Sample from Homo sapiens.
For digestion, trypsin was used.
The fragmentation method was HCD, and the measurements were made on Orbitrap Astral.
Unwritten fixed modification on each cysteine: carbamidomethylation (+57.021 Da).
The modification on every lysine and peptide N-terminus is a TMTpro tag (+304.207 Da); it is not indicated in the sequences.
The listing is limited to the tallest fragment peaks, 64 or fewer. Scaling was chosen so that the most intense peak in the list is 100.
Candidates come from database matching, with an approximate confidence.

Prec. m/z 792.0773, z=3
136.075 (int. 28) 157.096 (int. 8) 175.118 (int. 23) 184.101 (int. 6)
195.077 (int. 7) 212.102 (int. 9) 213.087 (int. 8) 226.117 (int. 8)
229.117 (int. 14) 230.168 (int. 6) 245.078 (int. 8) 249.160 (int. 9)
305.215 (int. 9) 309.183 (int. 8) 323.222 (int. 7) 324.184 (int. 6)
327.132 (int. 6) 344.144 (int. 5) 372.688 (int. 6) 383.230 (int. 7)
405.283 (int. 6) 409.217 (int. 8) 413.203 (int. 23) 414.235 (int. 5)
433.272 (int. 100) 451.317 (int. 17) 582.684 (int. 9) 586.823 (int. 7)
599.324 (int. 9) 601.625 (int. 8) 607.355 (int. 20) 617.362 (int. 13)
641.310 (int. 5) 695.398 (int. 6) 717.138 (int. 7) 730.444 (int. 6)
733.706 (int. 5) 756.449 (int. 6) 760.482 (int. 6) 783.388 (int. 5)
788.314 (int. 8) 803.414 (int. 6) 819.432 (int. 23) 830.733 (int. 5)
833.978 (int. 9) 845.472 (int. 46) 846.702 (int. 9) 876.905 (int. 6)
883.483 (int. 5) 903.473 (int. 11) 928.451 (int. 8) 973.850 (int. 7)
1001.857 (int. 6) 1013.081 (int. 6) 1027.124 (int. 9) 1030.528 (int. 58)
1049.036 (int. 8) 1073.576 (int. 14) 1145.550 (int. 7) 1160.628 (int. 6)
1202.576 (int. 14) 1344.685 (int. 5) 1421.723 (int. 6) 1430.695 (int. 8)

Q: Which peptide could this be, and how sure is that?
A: QPSLDVEVGDPNPDVVSFR
Estimated probability: 99%
Alternative assignments: nothing close

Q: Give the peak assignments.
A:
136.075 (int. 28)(?) 157.096 (int. 8)(int(VG)) 175.118 (int. 23)(y1+) 184.101 (int. 6)(?)
195.077 (int. 7)(?) 212.102 (int. 9)(int(PN)) 213.087 (int. 8)(int(DP)) 226.117 (int. 8)(?)
229.117 (int. 14)(int(LD)) 230.168 (int. 6)(?) 245.078 (int. 8)(?) 249.160 (int. 9)(?)
305.215 (int. 9)(cleaved tag) 309.183 (int. 8)(?) 323.222 (int. 7)(?) 324.184 (int. 6)(?)
327.132 (int. 6)(?) 344.144 (int. 5)(int(DVE)) 372.688 (int. 6)(?) 383.230 (int. 7)(?)
405.283 (int. 6)(a1+) 409.217 (int. 8)(y3+) 413.203 (int. 23)(int(PSLD)) 414.235 (int. 5)(?)
433.272 (int. 100)(b1+) 451.317 (int. 17)(?) 582.684 (int. 9)(?) 586.823 (int. 7)(?)
599.324 (int. 9)(?) 601.625 (int. 8)(?) 607.355 (int. 20)(y5+) 617.362 (int. 13)(b3+)
641.310 (int. 5)(int(PSLDVE)) 695.398 (int. 6)(?) 717.138 (int. 7)(?) 730.444 (int. 6)(b4+)
733.706 (int. 5)(?) 756.449 (int. 6)(?) 760.482 (int. 6)(?) 783.388 (int. 5)(?)
788.314 (int. 8)(?) 803.414 (int. 6)(?) 819.432 (int. 23)(y7+) 830.733 (int. 5)(?)
833.978 (int. 9)(?) 845.472 (int. 46)(b5+) 846.702 (int. 9)(?) 876.905 (int. 6)(?)
883.483 (int. 5)(?) 903.473 (int. 11)(?) 928.451 (int. 8)(?) 973.850 (int. 7)(?)
1001.857 (int. 6)(?) 1013.081 (int. 6)(?) 1027.124 (int. 9)(?) 1030.528 (int. 58)(y9+)
1049.036 (int. 8)(?) 1073.576 (int. 14)(b7+) 1145.550 (int. 7)(y10+) 1160.628 (int. 6)(?)
1202.576 (int. 14)(y11+) 1344.685 (int. 5)(b10+) 1421.723 (int. 6)(?) 1430.695 (int. 8)(y13+)

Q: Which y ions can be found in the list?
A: y1, y3, y5, y7, y9, y10, y11 and y13.

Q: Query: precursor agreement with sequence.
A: We calculate m/z 792.0785, so the error is -1.5 ppm.

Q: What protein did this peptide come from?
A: Dual specificity calcium/calmodulin-dependent 3',5'-cyclic nucleotide phosphodiesterase 1B (PDE1B, Q01064), residues 464 to 482.

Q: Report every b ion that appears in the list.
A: b1, b3, b4, b5, b7 and b10.